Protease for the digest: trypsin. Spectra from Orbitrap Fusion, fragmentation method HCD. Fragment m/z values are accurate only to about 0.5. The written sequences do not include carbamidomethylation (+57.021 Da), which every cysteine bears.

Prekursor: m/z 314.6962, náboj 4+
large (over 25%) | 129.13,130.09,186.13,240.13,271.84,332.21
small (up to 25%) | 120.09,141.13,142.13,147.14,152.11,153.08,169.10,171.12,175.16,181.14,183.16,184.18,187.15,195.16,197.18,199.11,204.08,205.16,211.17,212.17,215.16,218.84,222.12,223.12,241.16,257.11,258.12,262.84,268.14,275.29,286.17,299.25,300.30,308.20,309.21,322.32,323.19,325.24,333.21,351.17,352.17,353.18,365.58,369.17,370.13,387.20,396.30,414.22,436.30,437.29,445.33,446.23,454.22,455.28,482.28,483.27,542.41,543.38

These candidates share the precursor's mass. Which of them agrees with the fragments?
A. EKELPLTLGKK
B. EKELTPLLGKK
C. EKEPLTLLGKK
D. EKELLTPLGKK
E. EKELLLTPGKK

D

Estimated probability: 0.99
Annotated peaks: 147.14: y1 | 275.29: y2 | 332.21: y3 | 445.33: y4 | 542.41: y5 | 271.84: y5^2 | 322.32: y6^2 | 258.12: b2 | 387.20: b3 | 129.13: y1-H2O | 240.13: b2-H2O | 369.17: b3-H2O | 482.28: b4-H2O or b9-H2O^2